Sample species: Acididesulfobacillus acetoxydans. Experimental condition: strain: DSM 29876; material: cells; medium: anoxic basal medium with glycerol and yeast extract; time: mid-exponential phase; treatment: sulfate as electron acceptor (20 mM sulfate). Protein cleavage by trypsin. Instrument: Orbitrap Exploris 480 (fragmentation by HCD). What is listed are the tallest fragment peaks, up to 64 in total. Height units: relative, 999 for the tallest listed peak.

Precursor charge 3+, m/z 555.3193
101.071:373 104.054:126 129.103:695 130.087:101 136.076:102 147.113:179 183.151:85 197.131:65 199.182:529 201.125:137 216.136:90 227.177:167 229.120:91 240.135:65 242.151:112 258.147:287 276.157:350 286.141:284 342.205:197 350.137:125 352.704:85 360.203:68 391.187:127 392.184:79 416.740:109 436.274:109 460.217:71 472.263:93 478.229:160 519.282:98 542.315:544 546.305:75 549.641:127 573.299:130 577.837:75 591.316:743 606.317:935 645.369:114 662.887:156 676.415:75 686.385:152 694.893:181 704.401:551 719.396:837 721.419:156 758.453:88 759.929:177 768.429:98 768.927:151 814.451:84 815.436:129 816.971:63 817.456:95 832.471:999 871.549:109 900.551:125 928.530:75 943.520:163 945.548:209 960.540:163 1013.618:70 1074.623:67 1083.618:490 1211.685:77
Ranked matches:
1. KAYDLLQIISKDEK (firm, 99%)
Theoretical neutral mass: 1662.9192 Da; Error: +10.1 ppm; Share of listed intensity explained: 69%; Backbone bonds with an ion: 11 of 13; From protein: PD-(D/E)XK nuclease family transposase (DEACI_2145, A0A8S0X265); Location: 226-239; Taxon: Acididesulfobacillus acetoxydans; Order taken from the database: A2-D4
Marked peaks:
101.071 373 Q immonium
104.054 126 ?
129.103 695 y1-H2O
130.087 101 y1-NH3
136.076 102 Y immonium
147.113 179 y1
183.151 85 ?
197.131 65 ?
199.182 529 ?
201.125 137 int(IS)
216.136 90 int(SK)
227.177 167 ?
229.120 91 int(DL)
240.135 65 ?
242.151 112 int(LQ)
258.147 287 y2-H2O
276.157 350 y2
286.141 284 ?
342.205 197 ?
350.137 125 int(AYD)
352.704 85 b6²⁺
360.203 68 y6²⁺
391.187 127 y3
392.184 79 int(YDL)
416.740 109 b7²⁺
436.274 109 ?
460.217 71 b4-H2O
472.263 93 y8-NH3²⁺
478.229 160 b4
519.282 98 y4
542.315 544 ?
546.305 75 ?
549.641 127 precursor-NH3³⁺
573.299 130 b5-H2O
577.837 75 ?
591.316 743 b5
606.317 935 y5
645.369 114 ?
662.887 156 ?
676.415 75 ?
686.385 152 b6-H2O
694.893 181 b12²⁺
704.401 551 b6
719.396 837 y6
721.419 156 ?
758.453 88 ?
759.929 177 ?
768.429 98 y13²⁺
768.927 151 y13²⁺+i
814.451 84 b7-H2O
815.436 129 b7-NH3
816.971 63 ?
817.456 95 ?
832.471 999 b7
871.549 109 ?
900.551 125 ?
928.530 75 b8-NH3
943.520 163 y8-NH3
945.548 209 b8
960.540 163 y8
1013.618 70 ?
1074.623 67 ?
1083.618 490 ?
1211.685 77 ?
Apparently also in the isolation window: LLDLGAPDIIVRNEK [z=3] - 227.177 is b2, 342.205 is b3, 546.305 is y4, 645.369 is y5, 758.453 is y6, 1083.618 is y9, 1211.685 is y11